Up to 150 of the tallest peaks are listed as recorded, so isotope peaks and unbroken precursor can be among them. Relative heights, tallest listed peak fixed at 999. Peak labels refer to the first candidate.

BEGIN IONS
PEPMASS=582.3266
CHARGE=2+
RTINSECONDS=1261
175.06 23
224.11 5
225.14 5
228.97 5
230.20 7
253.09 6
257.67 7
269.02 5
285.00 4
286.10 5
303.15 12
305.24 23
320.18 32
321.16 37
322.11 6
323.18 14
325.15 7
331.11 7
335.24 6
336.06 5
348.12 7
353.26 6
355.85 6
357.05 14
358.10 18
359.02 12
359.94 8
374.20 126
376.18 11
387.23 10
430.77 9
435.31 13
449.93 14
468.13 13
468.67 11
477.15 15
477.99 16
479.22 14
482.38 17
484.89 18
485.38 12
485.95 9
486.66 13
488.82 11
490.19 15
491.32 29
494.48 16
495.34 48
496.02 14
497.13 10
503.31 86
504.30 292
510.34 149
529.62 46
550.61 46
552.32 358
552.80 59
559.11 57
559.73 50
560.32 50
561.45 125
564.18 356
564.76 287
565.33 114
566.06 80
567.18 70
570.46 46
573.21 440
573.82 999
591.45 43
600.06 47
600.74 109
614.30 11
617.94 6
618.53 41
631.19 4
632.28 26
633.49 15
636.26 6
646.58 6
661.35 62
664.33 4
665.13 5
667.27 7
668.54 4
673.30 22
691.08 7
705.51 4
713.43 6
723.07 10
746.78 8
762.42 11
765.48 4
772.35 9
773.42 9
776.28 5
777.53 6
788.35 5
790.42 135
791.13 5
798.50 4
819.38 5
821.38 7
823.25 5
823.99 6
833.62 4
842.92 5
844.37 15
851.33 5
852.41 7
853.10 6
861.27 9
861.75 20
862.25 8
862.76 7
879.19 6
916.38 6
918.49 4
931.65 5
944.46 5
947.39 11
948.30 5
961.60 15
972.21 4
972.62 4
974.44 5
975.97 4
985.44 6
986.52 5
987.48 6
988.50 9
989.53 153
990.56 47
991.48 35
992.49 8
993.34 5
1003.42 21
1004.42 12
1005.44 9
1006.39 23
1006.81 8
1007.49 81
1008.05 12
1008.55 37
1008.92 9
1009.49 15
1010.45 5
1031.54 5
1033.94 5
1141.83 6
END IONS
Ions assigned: 175.06 y1 | 374.20 y3 | 503.31 y4 | 632.28 y5 | 661.35 b3 | 790.42 b4 | 989.53 b6 | 495.34 b6^2 | 504.30 a2 | 573.21 precursor-H2O^2 | 990.56 b6 isotope
Assignment: (tmtpro)-AREEAQR
Certainty: high, 98%
Mods: a TMTpro tag on the N-terminus; Bonds covered: 4 of 6; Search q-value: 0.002; Neutral mass: 1162.639 Da; Order not fixed by the main ion series: A1-R2, A5-Q6

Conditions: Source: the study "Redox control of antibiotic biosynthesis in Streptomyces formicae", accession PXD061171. Derived from Streptomyces formicae. The enzyme used for digestion was trypsin. Mass spectrometer Orbitrap Eclipse, fragmentation CID. Fragment masses are of low resolution, good to about 0.5 m/z.